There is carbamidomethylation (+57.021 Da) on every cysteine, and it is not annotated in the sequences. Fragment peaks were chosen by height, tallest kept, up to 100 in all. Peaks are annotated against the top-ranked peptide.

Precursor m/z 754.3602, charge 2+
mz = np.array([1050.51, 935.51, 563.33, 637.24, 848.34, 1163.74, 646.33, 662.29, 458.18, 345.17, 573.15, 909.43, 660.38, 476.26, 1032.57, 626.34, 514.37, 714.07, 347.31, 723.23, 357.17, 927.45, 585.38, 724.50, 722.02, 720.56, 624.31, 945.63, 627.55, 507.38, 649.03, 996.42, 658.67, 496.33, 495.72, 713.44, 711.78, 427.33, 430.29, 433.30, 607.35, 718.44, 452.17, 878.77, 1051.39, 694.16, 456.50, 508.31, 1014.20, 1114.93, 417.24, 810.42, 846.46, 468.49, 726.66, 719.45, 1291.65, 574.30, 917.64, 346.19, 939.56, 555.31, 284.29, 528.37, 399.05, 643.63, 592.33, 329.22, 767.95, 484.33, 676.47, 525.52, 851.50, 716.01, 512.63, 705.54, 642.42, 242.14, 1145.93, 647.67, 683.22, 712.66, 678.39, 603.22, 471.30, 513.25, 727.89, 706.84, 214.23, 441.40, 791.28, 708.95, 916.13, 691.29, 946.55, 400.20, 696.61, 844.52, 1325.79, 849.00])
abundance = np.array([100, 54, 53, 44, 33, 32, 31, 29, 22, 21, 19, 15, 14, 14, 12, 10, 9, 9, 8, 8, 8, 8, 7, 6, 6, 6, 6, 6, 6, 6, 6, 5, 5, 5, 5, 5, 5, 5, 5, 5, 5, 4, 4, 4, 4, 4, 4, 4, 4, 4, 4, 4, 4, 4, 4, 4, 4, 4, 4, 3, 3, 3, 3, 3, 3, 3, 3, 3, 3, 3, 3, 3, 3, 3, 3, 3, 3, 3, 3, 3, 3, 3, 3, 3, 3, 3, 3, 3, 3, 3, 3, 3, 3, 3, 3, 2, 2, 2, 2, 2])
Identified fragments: 347.31 -> y3, 476.26 -> y4, 563.33 -> y5, 662.29 -> y6, 848.34 -> y8, 935.51 -> y9, 1050.51 -> y10, 1163.74 -> y11, 1291.65 -> y12, 646.33 -> y12^2, 345.17 -> b3, 458.18 -> b4, 573.15 -> b5, 660.38 -> b6, 846.46 -> b8, 1032.57 -> b10, 329.22 -> y3-H2O, 555.31 -> b5-H2O, 642.42 -> b6-H2O, 927.45 -> b9-H2O, 430.29 -> a4, 574.30 -> b5 13C, 1051.39 -> y10 13C
Candidate: SEQIDSVSVSEEAK
ID confidence: 0.99
Other contenders: none found
Modifications: none
Formula: C61H102N16O28
Calculated monoisotopic mass: 1506.7049 Da
Error: +0.6 ppm
Share of listed intensity explained: 57%
Observed mass: 1506.706 Da
Residues whose order the peaks leave open: S1-E2, V7-S8, E12-K14

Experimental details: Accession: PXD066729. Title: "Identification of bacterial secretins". The study identifies the proteins forming slime-secreting nozzle structures in gliding myxobacteria and cyanobacteria. Nozzle-enriched fractions from cell envelopes of Myxococcus xanthus and several filamentous cyanobacteria were purified by density gradients and analysed by mass spectrometry to identify PilQ/GspD family secretins. Sample conditions: organism: Microcoleus autumnalis (Phormidium autumnale); material: cell envelope. The peptides come from proteins digested with trypsin. Fragmentation by CID; spectra measured on LTQ Orbitrap Elite. Low-resolution MS/MS; allow 0.5 m/z on fragment masses.